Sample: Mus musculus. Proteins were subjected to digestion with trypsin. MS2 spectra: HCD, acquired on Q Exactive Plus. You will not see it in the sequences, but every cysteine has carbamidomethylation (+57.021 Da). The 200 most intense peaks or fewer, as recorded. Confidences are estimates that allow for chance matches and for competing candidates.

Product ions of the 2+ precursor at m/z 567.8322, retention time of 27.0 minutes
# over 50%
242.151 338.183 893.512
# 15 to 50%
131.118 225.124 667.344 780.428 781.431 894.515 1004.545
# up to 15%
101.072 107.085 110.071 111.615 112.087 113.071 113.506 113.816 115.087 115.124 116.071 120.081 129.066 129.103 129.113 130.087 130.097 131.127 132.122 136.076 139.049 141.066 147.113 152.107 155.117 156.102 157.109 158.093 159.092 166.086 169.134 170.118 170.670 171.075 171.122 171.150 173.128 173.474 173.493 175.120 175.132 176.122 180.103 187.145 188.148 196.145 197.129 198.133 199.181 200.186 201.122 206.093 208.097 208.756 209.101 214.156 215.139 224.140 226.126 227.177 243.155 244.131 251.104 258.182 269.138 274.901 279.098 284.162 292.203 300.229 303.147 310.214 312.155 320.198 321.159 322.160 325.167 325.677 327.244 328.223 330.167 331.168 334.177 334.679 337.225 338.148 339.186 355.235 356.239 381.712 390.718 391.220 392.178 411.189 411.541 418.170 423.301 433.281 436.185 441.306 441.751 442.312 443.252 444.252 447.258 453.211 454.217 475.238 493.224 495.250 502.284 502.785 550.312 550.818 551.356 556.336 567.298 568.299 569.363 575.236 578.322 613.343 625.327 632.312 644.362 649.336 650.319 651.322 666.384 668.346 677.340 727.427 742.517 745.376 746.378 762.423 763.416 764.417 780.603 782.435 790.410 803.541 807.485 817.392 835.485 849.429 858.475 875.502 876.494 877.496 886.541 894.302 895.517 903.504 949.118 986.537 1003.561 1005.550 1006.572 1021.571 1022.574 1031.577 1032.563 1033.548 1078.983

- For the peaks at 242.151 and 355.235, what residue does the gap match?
  Delta = 113.084; match: leucine or isoleucine (L/I) (residue mass 113.084).

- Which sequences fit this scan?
  LQLIK[+86.0368]DYR
Reliability: very likely, 90%
Runners-up: none

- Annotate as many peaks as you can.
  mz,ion
101.072,Q immonium
112.087,R-NH3 immonium
129.113,R immonium
136.076,Y immonium
157.109,y1-H2O
158.093,y1-NH3
175.120,y1
176.122,y1 13C
199.181,internal-LI-CO
200.186,internal-LI-CO 13C
214.156,a2
224.140,b2-H2O
225.124,b2-NH3
226.126,b2-NH3 13C
227.177,internal-LI
242.151,b2
243.155,b2 13C
251.104,internal-DY-CO
279.098,internal-DY
300.229,internal-IK[+86.0368]-CO
321.159,y2-NH3
322.160,y2-NH3 13C
325.167,y4-H2O++
328.223,internal-IK[+86.0368]
330.167,internal-K[+86.0368]D
331.168,internal-K[+86.0368]D 13C
334.177,y4++
334.679,y4++ 13C
337.225,b3-H2O
338.183,y2
339.186,y2 13C
355.235,b3
356.239,b3 13C
381.712,y5-H2O++
390.718,y5++
391.220,y5++ 13C
436.185,y3-NH3
441.306,internal-LIK[+86.0368]
442.312,internal-LIK[+86.0368] 13C
443.252,internal-IK[+86.0368]D
444.252,internal-IK[+86.0368]D 13C
447.258,y6++
453.211,y3
454.217,y3 13C
502.284,y7-H2O++
502.785,y7-H2O++ 13C
556.336,internal-LIK[+86.0368]D
649.336,y4-H2O
650.319,y4-NH3
651.322,y4-NH3 13C
667.344,y4
668.346,y4 13C
762.423,y5-H2O
780.428,y5
781.431,y5 13C
782.435,y5 13C2
875.502,y6-H2O
876.494,y6-NH3
877.496,y6-NH3 13C
893.512,y6
894.515,y6 13C
895.517,y6 13C2
1003.561,y7-H2O
1004.545,y7-NH3
1005.550,y7-NH3 13C
1021.571,y7
1022.574,y7 13C

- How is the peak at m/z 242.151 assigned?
  The peak at m/z 242.151 is the ion b2, which here means the first 2 residues (LQ), charge 1+.